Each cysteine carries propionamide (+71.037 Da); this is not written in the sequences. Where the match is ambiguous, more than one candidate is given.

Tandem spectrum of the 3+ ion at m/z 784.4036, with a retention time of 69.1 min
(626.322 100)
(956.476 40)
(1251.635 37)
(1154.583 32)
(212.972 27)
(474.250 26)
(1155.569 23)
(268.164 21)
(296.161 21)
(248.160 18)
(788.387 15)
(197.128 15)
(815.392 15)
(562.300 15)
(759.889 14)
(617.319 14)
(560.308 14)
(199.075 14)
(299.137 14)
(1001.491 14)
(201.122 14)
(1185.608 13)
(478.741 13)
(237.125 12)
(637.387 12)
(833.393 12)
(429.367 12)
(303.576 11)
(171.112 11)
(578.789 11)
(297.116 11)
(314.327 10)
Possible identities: {"GSEPVTYVPVAPPTPAWQPETK": "90%"}
Mods: none; Molecular formula: C109H163N25O33; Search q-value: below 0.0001; Protein: La ribonucleoprotein 1, translational regulator (LARP1, A0AAA9SJ67); Organism: Bos taurus; Neutral mass: 2350.189 Da; Order not fixed by the main ion series: G1-V8, P9-A11, P13-T14, P15-A16, W17-Q18, P19-E20, T21-K22
Identified fragments:
internal-VA: 171.112
internal-PV: 197.128
internal-VT: 201.122
y2: 248.160
internal-PVA: 268.164
internal-PPT: 296.161
y4: 474.250
y8²⁺: 478.741
y11-H2O²⁺: 617.319
y11²⁺: 626.322
y14²⁺: 759.889
y6: 788.387
b8-H2O: 815.392
b8: 833.393
y8: 956.476
y10: 1154.583
y11: 1251.635

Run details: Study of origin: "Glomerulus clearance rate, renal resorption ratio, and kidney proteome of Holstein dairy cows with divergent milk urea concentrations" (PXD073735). Sample origin: Bos taurus. Sample details: strain: German Holstein; material: kidney cortex and medulla; medium: total mixed ration, 15% crude protein. The protein sample was treated with trypsin for digestion. Acquired on Q Exactive HF.